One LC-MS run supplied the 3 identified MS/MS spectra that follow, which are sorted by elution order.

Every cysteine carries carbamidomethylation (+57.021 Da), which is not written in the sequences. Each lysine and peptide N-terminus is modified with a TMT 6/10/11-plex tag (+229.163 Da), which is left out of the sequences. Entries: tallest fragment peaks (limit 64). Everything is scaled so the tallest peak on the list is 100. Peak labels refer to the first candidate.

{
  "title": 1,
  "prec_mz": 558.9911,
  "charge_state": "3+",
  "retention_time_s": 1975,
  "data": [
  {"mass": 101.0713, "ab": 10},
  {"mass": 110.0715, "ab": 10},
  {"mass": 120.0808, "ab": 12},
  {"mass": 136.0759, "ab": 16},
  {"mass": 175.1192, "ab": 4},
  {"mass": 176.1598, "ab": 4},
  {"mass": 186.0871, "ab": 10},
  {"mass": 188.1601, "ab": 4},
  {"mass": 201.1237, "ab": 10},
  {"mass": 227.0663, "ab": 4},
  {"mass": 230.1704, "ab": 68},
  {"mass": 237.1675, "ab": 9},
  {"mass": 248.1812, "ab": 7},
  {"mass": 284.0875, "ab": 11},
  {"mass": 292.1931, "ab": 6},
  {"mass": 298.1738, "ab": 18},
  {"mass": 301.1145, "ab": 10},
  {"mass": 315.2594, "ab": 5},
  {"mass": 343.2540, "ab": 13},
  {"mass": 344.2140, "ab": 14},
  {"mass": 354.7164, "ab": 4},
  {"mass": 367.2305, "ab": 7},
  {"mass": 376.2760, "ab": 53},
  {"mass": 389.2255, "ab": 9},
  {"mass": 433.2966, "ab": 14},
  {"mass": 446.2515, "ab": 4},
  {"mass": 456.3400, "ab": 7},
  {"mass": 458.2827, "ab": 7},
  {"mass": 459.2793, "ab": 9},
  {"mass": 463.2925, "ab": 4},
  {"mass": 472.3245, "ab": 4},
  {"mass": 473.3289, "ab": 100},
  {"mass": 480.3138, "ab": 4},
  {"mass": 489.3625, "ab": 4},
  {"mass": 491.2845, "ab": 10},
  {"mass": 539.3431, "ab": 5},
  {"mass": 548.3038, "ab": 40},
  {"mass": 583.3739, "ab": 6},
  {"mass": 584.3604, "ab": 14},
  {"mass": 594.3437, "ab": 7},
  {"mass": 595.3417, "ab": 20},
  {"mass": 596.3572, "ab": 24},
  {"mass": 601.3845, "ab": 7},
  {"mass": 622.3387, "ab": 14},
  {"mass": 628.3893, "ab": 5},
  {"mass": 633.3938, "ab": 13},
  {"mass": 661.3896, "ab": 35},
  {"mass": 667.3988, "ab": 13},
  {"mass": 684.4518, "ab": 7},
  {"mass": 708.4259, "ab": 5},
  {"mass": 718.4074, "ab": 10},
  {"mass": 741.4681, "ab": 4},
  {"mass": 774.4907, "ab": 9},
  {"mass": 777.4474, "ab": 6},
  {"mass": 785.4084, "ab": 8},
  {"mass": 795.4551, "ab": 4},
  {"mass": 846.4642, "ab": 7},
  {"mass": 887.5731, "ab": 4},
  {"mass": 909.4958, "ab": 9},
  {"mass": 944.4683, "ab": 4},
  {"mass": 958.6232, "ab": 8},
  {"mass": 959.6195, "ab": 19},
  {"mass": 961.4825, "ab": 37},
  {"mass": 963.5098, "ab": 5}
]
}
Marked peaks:
- 110.07: imm(H)
- 136.08: imm(Y)
- 230.17: cleaved tag
- 298.17: b_3^2
- 354.72: b_4^2
- 367.23: b_1
- 376.28: y_1
- 389.23: b_5-H2O^2
- 446.25: b_6-H2O^2
- 480.31: b_2
- 539.34: y_2
- 595.34: b_3
- 596.36: y_3
- 667.40: y_4
- 708.43: b_4
- 777.45: b_5-H2O
- 795.46: b_5
- 909.50: b_6
Interpretation: HLDLSNVAGYK
ID confidence: 0.99
Close rivals: -
Calculated monoisotopic mass: 1673.9507 Da
Matched intensity: 33%
Cleavages seen: 10 of 10
Organism: Homo sapiens
Further peaks fit a co-eluting peptide: NFGIGQDIQPK, 3+, precursor 558.99. Ions: y_2 473.33, b_2 491.28, b_3 548.30, y_3 601.38, b_4 661.39, b_5 718.41, b_6 846.46

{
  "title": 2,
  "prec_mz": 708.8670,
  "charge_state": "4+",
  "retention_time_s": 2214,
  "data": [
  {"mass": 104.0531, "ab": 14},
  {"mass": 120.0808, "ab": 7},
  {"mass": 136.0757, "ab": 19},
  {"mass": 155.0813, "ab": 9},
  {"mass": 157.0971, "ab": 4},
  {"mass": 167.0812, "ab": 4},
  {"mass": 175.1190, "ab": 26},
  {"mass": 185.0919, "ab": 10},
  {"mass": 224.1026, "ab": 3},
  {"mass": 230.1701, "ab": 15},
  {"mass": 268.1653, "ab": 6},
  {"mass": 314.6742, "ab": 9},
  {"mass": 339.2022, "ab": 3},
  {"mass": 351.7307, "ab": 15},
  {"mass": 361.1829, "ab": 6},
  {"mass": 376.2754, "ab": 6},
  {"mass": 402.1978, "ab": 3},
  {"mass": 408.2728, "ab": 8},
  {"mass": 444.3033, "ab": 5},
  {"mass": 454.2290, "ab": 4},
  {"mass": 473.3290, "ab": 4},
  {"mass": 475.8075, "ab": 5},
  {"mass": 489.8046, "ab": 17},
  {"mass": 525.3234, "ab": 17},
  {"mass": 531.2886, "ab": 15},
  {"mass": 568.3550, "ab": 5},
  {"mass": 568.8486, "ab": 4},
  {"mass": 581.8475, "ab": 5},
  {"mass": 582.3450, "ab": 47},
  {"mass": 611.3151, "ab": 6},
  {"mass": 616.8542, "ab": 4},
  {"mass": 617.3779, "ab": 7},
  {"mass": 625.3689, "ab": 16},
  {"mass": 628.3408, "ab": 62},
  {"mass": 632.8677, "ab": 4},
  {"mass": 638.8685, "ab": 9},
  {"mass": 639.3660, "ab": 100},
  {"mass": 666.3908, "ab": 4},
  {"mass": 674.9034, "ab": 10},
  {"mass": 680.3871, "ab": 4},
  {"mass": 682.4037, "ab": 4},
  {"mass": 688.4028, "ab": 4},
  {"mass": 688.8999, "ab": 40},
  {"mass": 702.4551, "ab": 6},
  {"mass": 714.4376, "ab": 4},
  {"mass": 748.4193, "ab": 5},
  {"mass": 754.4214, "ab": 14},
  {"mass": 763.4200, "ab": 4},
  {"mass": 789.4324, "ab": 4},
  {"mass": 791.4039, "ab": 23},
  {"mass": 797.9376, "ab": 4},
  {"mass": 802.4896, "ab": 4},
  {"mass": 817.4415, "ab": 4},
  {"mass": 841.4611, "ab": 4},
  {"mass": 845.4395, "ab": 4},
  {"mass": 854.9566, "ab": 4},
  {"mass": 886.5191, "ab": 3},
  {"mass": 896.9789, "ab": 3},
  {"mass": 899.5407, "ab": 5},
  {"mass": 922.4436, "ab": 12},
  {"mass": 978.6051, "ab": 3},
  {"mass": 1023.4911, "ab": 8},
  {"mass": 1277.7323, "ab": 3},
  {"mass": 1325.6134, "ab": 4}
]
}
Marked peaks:
- 104.05: imm(M)
- 136.08: imm(Y)
- 155.08: internal PG
- 175.12: y_1
- 230.17: cleaved tag
- 268.17: internal PGI
- 314.67: y_6^2
- 339.20: internal PGIA
- 351.73: b_2^2
- 361.18: y_3
- 408.27: b_3^2
- 454.23: internal PGIAD
- 489.80: b_4^2
- 525.32: b_5^2
- 531.29: y_5
- 582.35: b_6^2
- 611.32: y_6-NH3
- 628.34: y_6
- 639.37: b_7^2
- 680.39: b_8-NH3^2
- 688.90: b_8^2
- 702.46: b_2
- 754.42: b_9^2
- 791.40: y_7
- 797.94: b_10^2
- 817.44: b_11-H2O^2
- 854.96: b_12^2
- 922.44: y_8
- 978.61: b_4
- 1023.49: y_9
- 1277.73: b_7
- 1325.61: y_13
Interpretation: KDLYANNVMSGGTTMYPGIADR
ID confidence: 0.99
Close rivals: -
Calculated monoisotopic mass: 2831.4352 Da
Matched intensity: 76%
Cleavages seen: 17 of 21
Organism: Homo sapiens

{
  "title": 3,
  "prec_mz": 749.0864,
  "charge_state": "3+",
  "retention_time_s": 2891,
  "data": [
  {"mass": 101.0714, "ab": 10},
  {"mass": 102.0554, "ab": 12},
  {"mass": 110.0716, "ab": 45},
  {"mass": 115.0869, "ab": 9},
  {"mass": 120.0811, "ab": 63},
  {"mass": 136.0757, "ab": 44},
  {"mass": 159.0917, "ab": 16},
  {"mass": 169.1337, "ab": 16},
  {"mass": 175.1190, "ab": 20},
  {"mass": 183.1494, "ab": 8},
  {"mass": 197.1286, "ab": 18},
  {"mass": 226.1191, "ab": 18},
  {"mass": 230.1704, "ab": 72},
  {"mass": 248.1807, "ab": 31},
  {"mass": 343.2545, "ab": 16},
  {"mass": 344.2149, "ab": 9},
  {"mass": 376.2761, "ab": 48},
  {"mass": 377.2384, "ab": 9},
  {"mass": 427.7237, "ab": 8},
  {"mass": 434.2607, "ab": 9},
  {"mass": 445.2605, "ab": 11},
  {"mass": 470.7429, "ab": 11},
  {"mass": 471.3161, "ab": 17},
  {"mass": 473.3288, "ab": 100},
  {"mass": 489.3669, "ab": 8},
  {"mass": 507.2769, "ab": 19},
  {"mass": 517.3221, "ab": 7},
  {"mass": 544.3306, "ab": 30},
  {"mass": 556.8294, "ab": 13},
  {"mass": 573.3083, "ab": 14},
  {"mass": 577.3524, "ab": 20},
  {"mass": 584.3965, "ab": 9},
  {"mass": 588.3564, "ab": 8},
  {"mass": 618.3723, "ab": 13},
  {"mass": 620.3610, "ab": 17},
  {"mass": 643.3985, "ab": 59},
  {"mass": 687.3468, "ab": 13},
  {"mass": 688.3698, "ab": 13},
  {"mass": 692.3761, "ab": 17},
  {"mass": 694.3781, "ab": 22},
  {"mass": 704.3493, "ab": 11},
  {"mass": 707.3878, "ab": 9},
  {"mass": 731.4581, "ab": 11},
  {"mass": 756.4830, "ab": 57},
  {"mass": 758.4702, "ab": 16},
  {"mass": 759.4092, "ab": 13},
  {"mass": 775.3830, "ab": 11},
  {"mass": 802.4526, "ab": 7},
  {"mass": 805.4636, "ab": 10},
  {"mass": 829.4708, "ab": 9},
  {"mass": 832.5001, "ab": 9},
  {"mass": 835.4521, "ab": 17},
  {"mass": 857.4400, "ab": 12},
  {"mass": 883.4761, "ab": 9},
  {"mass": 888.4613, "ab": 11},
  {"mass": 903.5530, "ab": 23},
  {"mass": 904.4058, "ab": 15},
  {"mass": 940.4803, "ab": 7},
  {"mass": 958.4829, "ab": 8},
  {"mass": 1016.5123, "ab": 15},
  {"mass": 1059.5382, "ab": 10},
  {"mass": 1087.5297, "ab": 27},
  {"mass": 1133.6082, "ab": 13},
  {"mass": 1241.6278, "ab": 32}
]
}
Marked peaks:
- 159.09: imm(W)
- 230.17: cleaved tag
- 376.28: y_1
- 517.32: b_3
- 556.83: y_9^2
- 577.35: y_4
- 618.37: b_4
- 692.38: y_5
- 707.39: y_11^2
- 731.46: b_5
- 805.46: y_6
- 832.50: b_6
- 1133.61: b_8
Interpretation: TSVTLTWDPPLLDGGSK
ID confidence: 0.90
Close rivals: -
Calculated monoisotopic mass: 2244.2407 Da
Matched intensity: 20%
Cleavages seen: 9 of 16
Organism: Homo sapiens

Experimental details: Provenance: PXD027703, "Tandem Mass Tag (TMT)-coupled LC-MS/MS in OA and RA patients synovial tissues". The sample material stems from Homo sapiens. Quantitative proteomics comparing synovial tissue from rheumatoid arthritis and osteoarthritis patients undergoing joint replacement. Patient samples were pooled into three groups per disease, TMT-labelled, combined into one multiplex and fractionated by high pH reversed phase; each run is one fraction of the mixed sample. The sample: run type: fraction series; material: synovial tissue; mixed groups: rheumatoid arthritis pools and osteoarthritis pools; extract: high pH reversed-phase peptide fraction. Proteins were subjected to digestion with trypsin. How were the spectra acquired? On Q Exactive, using HCD.